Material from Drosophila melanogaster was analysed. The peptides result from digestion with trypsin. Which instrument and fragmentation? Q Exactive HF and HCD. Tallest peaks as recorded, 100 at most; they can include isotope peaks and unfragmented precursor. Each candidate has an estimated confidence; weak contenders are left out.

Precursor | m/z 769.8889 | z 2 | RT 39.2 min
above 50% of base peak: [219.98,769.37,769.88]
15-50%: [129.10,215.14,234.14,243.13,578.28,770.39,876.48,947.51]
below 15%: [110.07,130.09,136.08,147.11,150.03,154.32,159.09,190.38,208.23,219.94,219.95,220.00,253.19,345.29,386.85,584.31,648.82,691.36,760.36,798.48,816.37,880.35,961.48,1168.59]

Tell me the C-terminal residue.
Lysine, i.e. K.

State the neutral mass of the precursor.
Result 1537.763 Da; calc: (m/z − 1.00728) × 2.

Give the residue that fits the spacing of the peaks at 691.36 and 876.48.
Observed 185.12, residue mass 185.12, matched to lysine (K) with carbamidomethylation.

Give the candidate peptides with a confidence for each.
LEEGYAK[Carbamidomethyl]LAASDSK (probable)

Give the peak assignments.
147.11: y1 +K
234.14: y2 +S
578.28: y6
691.36: y7 +L
876.48: y8 +K[Carbamidomethyl]
947.51: y9 +A
584.31: y11 2+ +GY
648.82: y12 2+ +E
243.13: b2 +LE
129.10: y1-H2O
130.09: y1-NH3
215.14: a2
136.08: immonium Y

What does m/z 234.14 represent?
m/z 234.14 is assigned as y2, that is, the last 2 residues (SK), charge 1+.

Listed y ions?
y1, y2, y6, y7, y8, y9, y11 and y12.